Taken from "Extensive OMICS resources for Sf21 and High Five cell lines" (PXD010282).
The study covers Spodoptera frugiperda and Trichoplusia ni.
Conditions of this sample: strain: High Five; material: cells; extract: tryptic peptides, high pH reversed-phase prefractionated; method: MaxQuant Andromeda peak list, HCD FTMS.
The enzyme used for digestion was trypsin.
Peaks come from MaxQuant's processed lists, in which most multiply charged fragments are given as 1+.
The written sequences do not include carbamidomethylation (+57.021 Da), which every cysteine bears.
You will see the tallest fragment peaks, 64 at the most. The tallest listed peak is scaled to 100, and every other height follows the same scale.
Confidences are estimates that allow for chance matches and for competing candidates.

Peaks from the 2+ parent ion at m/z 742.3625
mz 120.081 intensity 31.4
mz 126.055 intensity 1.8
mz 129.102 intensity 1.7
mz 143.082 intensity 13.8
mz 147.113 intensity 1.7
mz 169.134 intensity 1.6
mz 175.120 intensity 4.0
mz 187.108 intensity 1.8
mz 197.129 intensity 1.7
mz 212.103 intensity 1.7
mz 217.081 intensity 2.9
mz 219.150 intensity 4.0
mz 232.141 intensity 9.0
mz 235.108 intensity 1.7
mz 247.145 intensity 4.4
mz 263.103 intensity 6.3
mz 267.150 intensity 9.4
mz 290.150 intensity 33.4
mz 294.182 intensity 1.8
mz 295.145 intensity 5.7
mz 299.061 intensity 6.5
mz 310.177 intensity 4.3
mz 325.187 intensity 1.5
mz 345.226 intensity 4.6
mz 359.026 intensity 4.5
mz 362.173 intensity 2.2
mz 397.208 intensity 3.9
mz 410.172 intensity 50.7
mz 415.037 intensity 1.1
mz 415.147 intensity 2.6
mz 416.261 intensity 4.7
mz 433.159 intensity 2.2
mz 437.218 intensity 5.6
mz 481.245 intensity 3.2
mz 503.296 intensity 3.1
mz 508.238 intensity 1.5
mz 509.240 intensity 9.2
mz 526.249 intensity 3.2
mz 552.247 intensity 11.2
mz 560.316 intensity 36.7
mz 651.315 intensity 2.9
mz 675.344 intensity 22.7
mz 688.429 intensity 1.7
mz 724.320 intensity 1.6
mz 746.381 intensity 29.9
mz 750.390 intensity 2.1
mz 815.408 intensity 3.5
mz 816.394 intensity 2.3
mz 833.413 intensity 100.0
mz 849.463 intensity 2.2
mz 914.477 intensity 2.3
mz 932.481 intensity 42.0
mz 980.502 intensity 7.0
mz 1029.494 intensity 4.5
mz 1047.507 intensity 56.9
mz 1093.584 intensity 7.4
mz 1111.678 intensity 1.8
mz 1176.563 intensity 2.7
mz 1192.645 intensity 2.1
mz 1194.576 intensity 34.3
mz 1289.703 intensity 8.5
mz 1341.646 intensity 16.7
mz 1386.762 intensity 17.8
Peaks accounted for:
- 120.081: immonium F
- 143.082: b_1
- 175.120: y_1
- 187.108: internal VS
- 232.141: y_2
- 235.108: internal FD-CO
- 263.103: internal FD
- 267.150: internal FF-CO
- 290.150: b_2
- 295.145: internal FF
- 345.226: y_3
- 362.173: internal FDV
- 410.172: internal FFD
- 416.261: y_4
- 437.218: b_3
- 503.296: y_5
- 509.240: internal FFDV
- 552.247: b_4
- 560.316: y_6
- 651.315: b_5
- 675.344: y_7
- 746.381: y_8
- 815.408: y_9-H2O
- 816.394: y_9-NH3
- 833.413: y_9
- 914.477: y_10-H2O
- 932.481: y_10
- 1029.494: y_11-H2O
- 1047.507: y_11
- 1176.563: y_12-H2O
- 1194.576: y_12
- 1341.646: y_13
Best match: (carb)-VFFDVSADGSALGR
Conf.: 85%
Not ruled out: anything else, 15%
PTMs: carbamylation on the N-terminus
Calculated monoisotopic mass: 1482.7103 Da
Mass error: +0.1 ppm
Cleavages seen: 13 of 13
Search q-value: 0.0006
Source protein: Peptidyl-prolyl cis-trans isomerase (LOC113500627, A0A7E5WAQ5)
Protein positions: 6-19
Taxon: Trichoplusia ni
Measured neutral mass: 1482.710 Da
Residues whose order the peaks leave open: none